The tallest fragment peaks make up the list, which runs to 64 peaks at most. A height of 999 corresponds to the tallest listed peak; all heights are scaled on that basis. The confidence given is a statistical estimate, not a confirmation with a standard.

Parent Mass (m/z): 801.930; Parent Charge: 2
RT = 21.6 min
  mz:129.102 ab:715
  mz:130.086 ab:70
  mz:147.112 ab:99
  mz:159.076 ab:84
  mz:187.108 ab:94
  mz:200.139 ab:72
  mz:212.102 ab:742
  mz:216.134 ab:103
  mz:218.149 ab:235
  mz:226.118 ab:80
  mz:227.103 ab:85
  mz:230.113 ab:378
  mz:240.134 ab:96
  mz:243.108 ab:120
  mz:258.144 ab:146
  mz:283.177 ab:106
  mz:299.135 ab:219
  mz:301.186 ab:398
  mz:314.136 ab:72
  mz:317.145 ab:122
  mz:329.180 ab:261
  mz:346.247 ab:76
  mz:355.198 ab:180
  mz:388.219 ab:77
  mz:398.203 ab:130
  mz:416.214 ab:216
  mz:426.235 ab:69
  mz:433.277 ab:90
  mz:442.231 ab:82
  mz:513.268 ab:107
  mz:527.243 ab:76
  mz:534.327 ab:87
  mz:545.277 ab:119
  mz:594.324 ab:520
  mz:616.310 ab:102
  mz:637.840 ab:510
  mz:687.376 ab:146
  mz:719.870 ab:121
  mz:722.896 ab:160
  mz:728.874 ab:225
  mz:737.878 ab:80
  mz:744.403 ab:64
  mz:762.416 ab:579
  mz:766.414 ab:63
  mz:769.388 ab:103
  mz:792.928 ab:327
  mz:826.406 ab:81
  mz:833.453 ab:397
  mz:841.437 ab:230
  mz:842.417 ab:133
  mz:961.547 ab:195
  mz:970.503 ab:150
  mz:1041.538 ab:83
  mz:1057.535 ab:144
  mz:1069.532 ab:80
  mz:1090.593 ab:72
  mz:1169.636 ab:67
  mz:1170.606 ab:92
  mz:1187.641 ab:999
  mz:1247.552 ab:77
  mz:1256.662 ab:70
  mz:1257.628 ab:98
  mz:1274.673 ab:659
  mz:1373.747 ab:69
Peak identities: y1 = 147.11, y2 = 218.15, y3 = 346.25, y4 = 433.28, y5 = 534.33, y7 = 762.42, y8 = 833.45, y9 = 961.55, y10 = 1090.59, y11 = 1187.64, y11^2 = 594.32, y12 = 1274.67, y12^2 = 637.84, y13 = 1373.75, y13^2 = 687.38, y14^2 = 722.90, y15^2 = 766.41, b2 = 159.08, b3 = 230.11, b4 = 329.18, b5 = 416.21, b6 = 513.27, b9 = 841.44, b11 = 1069.53, b15^2 = 728.87, y1-18 = 129.10, y1-17 = 130.09, y2-18 = 200.14, y7-18 = 744.40, y11-18 = 1169.64, y11-17 = 1170.61, y12-18 = 1256.66, b3-18 = 212.10, b5-18 = 398.20, b15-18^2 = 719.87, a4 = 301.19, a5 = 388.22, a11 = 1041.54, p-18^2 = 792.93, int. VS = 187.11, int. SK = 216.13, int. PE = 227.10, int. EK-18 = 240.13, int. EK = 258.14, int. SPE = 314.14, int. PEK = 355.20, int. PEKA = 426.24, int. SPEK = 442.23, int. PMTSK = 545.28, int. PMTSKA = 616.31
Suggested sequence: ASAVSPEKAPMTSKAK
Confidence: near certain
Mods: none
Chemical formula: C68H119N19O23S
Share of listed intensity explained: 87%
Backbone bonds with an ion: 14 of 15
Protein: Treacle protein (Tcof1, O08784)
Location: 1212-1227
Taxon: Mus musculus
Observed mass: 1601.845 Da
Stretches of unproven order: P10-M11

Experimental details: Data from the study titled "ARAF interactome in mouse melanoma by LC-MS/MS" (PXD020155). Sample organism: Mus musculus. Sample details: strain: NRAS-mutated mouse melanoma cells; material: cultured melanoma cells; medium: HAM F-12 with 10% fetal bovine serum; extract: anti-ARAF immunoprecipitation, on-bead tryptic digest. Proteins were cut into peptides with trypsin. These are HCD spectra acquired on Q Exactive HF-X.